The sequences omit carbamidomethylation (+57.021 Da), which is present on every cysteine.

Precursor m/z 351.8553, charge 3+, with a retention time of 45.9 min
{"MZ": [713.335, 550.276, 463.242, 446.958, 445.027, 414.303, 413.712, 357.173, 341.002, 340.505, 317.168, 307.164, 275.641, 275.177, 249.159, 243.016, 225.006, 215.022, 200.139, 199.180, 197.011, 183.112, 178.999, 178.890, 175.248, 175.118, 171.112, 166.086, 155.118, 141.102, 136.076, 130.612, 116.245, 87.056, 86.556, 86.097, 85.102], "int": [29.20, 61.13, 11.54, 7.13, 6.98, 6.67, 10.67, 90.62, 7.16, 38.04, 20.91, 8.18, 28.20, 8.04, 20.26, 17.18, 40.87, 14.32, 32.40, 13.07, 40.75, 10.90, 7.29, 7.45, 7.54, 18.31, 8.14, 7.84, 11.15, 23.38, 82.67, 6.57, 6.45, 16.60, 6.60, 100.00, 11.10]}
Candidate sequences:
* NLLYSCKR (high)
PTMs: only the fixed ones; Share of listed intensity explained: 57%; Bonds covered: 5 of 7; Measured neutral mass: 1052.544 Da
Peak labels:
* 175.118 = y1+ +R
* 463.242 = y3+ +CK
* 550.276 = y4+ +S
* 275.641 = y4++
* 713.335 = y5+ +Y
* 357.173 = y5++
* 413.712 = y6++ +L
* 87.056 = a1+
* 200.139 = a2+
* 86.097 = imm. L/I
* 136.076 = imm. Y

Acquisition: Species listed for the study: Leishmania tarentolae and Trypanosoma cruzi cruzi. The protease used was trypsin. Acquisition was done on Q Exactive.